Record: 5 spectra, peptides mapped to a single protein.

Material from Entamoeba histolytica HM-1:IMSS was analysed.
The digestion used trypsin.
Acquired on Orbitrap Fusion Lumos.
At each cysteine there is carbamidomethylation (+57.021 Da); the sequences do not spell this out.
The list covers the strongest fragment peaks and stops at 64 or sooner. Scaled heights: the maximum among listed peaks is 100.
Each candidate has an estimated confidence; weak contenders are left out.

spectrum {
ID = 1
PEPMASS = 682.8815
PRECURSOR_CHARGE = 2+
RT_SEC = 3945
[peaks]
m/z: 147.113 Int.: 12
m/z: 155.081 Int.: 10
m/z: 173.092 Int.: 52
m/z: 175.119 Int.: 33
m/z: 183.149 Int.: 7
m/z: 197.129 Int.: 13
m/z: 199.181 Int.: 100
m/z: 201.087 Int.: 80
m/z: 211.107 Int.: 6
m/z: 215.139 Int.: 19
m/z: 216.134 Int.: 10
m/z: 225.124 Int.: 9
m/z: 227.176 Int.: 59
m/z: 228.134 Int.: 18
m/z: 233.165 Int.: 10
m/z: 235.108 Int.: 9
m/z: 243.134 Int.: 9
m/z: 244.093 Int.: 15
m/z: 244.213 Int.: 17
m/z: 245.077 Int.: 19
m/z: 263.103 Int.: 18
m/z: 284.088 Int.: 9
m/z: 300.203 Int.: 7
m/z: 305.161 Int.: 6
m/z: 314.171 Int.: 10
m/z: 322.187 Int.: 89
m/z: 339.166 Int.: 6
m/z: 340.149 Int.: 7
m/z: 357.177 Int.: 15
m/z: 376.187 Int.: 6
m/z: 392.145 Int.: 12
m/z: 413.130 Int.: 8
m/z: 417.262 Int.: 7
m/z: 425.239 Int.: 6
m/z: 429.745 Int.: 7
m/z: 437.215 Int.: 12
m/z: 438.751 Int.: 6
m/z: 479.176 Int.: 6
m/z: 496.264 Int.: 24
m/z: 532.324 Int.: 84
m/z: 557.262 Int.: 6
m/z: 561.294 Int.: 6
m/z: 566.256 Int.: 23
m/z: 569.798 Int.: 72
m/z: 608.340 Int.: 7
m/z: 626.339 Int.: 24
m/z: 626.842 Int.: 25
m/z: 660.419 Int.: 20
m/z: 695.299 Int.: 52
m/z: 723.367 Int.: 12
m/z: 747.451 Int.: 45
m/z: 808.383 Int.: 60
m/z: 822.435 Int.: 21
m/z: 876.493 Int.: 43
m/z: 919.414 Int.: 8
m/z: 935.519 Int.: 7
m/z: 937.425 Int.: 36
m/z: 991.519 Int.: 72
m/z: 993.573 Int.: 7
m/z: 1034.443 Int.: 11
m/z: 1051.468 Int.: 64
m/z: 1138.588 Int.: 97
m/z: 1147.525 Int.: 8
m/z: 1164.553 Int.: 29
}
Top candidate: LLFDESKPIFR
Probability: 0.99
Identified fragments: 175.119 (y1); 199.181 (a2); 216.134 (int(SK)); 227.176 (b2); 235.108 (int(FD-CO)); 245.077 (int(DE)); 263.103 (int(FD)); 305.161 (y2-NH3); 322.187 (y2); 376.187 (int(LFD)); 392.145 (int(FDE)); 417.262 (y3-H2O); 429.745 (y7-H2O^2); 438.751 (y7^2); 479.176 (int(FDES)); 496.264 (y8^2); 532.324 (y4); 569.798 (y9^2); 626.339 (y10^2); 626.842 (y10^2+i); 660.419 (y5); 747.451 (y6); 876.493 (y7); 991.519 (y8); 1138.588 (y9)
Probable second peptide in the scan: AELNELEEDFR (2+), giving 201.087 (b2); 314.171 (b3); 437.215 (y3); 566.256 (y4); 695.299 (y5); 808.383 (y6); 937.425 (y7); 1051.468 (y8); 1164.553 (y9)

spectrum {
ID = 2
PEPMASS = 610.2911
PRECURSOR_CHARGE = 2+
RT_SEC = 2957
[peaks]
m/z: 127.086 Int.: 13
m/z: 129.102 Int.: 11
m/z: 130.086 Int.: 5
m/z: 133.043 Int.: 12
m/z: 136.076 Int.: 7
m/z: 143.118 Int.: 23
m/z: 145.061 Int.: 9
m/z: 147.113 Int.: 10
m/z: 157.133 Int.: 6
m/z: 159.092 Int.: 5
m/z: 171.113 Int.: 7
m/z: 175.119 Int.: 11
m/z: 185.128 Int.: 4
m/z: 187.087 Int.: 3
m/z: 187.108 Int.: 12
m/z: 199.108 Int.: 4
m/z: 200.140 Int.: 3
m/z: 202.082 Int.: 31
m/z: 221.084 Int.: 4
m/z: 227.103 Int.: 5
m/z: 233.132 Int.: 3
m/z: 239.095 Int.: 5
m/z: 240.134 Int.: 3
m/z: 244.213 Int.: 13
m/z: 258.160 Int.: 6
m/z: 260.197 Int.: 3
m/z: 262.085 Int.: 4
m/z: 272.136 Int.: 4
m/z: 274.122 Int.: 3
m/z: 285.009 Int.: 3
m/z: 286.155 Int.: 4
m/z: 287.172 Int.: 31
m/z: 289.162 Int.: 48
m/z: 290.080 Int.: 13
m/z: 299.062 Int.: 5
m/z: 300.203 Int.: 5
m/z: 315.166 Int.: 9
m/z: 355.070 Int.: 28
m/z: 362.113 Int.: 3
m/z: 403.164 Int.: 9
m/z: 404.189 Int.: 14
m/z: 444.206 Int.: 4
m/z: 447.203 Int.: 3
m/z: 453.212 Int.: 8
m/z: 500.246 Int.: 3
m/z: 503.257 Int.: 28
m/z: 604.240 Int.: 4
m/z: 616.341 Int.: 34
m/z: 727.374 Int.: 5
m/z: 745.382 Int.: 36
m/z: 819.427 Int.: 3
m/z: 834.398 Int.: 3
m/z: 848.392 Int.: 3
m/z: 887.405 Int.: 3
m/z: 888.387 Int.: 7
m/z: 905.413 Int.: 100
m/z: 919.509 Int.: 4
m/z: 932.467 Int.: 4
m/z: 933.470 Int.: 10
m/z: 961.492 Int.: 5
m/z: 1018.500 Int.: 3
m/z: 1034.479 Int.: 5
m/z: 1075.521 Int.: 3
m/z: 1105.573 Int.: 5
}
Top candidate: SGGICEIVDNR
Probability: 0.99
Identified fragments: 133.043 (Imm-C(cam)); 143.118 (int(GI-CO)); 145.061 (b2); 171.113 (int(GI)); 175.119 (y1); 202.082 (b3); 262.085 (int(CE-CO)); 272.136 (y2-NH3); 274.122 (int(IC)); 287.172 (a4); 289.162 (y2); 290.080 (int(CE)); 315.166 (b4); 403.164 (int(ICE)); 404.189 (y3); 444.206 (y7-H2O^2); 453.212 (y7^2); 503.257 (y4); 604.240 (b6); 616.341 (y5); 727.374 (y6-H2O); 745.382 (y6); 887.405 (y7-H2O); 888.387 (y7-NH3); 905.413 (y7); 1018.500 (y8); 1075.521 (y9)

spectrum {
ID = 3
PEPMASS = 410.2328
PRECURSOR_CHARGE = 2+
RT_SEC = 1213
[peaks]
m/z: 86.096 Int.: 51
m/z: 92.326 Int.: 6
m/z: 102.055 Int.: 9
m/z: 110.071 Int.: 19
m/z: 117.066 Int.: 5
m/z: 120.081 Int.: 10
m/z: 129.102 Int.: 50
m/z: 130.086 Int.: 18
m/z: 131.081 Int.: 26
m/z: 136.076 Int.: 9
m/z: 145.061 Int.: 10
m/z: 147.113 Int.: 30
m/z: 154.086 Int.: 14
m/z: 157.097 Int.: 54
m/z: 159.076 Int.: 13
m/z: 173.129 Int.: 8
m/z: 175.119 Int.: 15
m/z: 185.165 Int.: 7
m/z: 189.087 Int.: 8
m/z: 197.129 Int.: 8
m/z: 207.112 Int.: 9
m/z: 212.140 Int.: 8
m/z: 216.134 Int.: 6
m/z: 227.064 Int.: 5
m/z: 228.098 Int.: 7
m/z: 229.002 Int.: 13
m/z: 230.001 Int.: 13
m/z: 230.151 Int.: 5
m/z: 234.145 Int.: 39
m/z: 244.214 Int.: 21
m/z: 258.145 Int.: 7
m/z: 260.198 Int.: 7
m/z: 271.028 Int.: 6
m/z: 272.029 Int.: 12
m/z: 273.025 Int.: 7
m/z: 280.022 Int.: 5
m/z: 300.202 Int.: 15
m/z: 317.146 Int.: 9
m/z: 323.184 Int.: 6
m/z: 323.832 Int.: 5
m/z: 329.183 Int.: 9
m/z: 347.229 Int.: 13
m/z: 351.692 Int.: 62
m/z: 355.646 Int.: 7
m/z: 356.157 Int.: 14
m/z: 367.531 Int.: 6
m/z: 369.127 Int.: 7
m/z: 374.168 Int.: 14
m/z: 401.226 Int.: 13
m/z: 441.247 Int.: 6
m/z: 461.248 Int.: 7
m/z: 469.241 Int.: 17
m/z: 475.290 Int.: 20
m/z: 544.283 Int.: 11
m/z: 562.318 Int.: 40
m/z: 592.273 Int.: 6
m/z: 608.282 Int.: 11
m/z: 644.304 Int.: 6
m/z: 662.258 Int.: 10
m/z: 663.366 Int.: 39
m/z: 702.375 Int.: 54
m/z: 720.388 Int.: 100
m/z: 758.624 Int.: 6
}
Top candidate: VGTSGAISK
Probability: 0.99
Identified fragments: 86.096 (Imm-L/I); 117.066 (int(SG-CO)); 129.102 (a2); 130.086 (y1-NH3); 131.081 (int(GT-CO)); 145.061 (int(SG)); 147.113 (y1); 157.097 (b2); 159.076 (int(GT)); 189.087 (int(TS)); 216.134 (y2-H2O); 230.151 (a3); 234.145 (y2); 258.145 (b3); 317.146 (int(TSGA)); 323.184 (y7-H2O^2); 329.183 (int(SGAI)); 347.229 (y3); 351.692 (y8-H2O^2); 401.226 (parent-H2O^2); 475.290 (y5); 562.318 (y6); 663.366 (y7); 702.375 (y8-H2O); 720.388 (y8)

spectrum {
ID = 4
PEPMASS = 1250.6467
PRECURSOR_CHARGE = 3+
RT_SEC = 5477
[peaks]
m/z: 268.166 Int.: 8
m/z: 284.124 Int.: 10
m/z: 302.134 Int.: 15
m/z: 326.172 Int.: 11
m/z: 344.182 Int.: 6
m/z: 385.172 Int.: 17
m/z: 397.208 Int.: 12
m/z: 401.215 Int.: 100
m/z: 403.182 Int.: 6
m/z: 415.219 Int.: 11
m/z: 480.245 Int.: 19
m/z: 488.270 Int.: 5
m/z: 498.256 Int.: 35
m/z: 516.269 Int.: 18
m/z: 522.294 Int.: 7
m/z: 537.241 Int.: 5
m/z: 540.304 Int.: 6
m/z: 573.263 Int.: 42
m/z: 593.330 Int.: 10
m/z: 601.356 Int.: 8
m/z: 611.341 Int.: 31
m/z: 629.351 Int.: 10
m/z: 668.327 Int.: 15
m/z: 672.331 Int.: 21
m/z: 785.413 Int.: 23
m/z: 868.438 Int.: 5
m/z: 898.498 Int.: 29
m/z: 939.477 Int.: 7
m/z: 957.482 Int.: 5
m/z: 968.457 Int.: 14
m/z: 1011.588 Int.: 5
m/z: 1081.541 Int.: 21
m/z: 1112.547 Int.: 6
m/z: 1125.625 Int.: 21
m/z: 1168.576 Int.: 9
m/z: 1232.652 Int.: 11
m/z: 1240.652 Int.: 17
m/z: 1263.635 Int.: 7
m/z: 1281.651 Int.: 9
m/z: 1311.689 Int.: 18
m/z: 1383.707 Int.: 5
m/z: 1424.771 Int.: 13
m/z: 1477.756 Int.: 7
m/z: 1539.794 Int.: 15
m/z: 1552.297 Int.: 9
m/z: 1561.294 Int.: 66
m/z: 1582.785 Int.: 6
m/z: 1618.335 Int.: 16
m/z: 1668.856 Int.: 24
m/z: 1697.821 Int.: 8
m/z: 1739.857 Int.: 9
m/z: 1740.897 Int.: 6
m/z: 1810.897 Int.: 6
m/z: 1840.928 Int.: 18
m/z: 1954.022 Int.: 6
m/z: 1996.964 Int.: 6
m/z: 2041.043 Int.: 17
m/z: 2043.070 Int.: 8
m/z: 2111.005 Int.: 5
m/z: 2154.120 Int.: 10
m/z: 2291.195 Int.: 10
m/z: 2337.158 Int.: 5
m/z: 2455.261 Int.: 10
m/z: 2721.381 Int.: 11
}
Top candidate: LTEATLPANGNTIYHLSITAEDLADNIILVGDPER
Probability: 0.99
Identified fragments: 284.124 (int(TEA-H2O)); 302.134 (int(TEA)); 326.172 (b3-H2O); 344.182 (b3); 397.208 (b4-H2O); 401.215 (y3); 403.182 (int(TEAT)); 415.219 (b4); 488.270 (a5); 498.256 (b5-H2O); 516.269 (b5); 573.263 (y5); 601.356 (a6); 611.341 (b6-H2O); 629.351 (b6); 672.331 (y6); 785.413 (y7); 898.498 (y8); 1011.588 (y9); 1125.625 (y10); 1240.652 (y11); 1311.689 (y12); 1424.771 (y13); 1539.794 (y14); 1552.297 (y29-H2O^2); 1561.294 (y29^2); 1668.856 (y15); 1840.928 (y17); 1954.022 (y18); 2041.043 (y19); 2154.120 (y20); 2291.195 (y21)

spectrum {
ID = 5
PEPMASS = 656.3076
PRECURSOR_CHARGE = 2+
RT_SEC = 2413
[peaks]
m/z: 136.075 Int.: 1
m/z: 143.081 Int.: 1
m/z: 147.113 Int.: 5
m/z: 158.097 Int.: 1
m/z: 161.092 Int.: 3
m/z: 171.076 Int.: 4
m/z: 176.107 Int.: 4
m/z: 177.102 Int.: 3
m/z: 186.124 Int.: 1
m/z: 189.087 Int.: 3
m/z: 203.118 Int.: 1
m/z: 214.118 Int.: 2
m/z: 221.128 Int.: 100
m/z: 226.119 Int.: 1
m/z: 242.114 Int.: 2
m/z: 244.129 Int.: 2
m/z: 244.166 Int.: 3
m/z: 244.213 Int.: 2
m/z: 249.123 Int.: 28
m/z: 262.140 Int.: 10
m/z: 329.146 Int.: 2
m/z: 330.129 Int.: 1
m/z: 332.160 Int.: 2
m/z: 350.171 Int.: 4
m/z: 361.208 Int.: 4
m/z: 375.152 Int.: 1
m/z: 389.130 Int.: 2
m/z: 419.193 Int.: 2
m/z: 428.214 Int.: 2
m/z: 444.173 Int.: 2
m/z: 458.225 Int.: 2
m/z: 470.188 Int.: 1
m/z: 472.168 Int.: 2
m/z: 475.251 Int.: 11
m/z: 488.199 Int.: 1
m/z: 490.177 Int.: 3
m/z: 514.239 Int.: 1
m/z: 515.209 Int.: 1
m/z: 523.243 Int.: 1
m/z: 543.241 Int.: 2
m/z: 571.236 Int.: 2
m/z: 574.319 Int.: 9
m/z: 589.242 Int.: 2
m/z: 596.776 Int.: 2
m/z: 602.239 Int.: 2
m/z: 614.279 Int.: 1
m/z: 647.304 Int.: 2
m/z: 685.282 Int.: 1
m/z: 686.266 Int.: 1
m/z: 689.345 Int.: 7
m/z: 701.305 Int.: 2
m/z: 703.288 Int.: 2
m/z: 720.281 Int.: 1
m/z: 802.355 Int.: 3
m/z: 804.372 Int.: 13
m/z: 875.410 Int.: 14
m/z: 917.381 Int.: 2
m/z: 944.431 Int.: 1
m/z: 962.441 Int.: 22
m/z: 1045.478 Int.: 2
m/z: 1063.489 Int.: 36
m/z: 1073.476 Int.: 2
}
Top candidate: TFTSADDVNVDK
Probability: 0.99
Identified fragments: 147.113 (y1); 161.092 (int(TS-CO)); 171.076 (int(TS-H2O)); 186.124 (int(VN-CO)); 189.087 (int(TS)); 214.118 (int(VN)); 221.128 (a2); 244.129 (y2-H2O); 249.123 (b2); 262.140 (y2); 329.146 (int(DVN)); 330.129 (int(DDV)); 332.160 (b3-H2O); 350.171 (b3); 361.208 (y3); 375.152 (int(TSAD)); 389.130 (int(SADD)); 419.193 (b4-H2O); 428.214 (int(DVNV)); 444.173 (int(DDVN)); 458.225 (y4-NH3); 475.251 (y4); 523.243 (y10-H2O^2); 574.319 (y5); 596.776 (y11-H2O^2); 647.304 (parent-H2O^2); 689.345 (y6); 720.281 (b7-H2O); 804.372 (y7); 875.410 (y8); 944.431 (y9-H2O); 962.441 (y9); 1045.478 (y10-H2O); 1063.489 (y10)

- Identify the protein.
  Purine nucleoside phosphorylase, putative (EHI_048740, C4M2Y7).

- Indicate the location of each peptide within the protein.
  LTEATLPANGNTIYHLSITAEDLADNIILVGDPER (4-38), LLFDESKPIFR (45-55), VGTSGAISK (119-127), SGGICEIVDNR (276-286), TFTSADDVNVDK (290-301).

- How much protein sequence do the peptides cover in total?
  24% coverage, from 78 of 320 residues.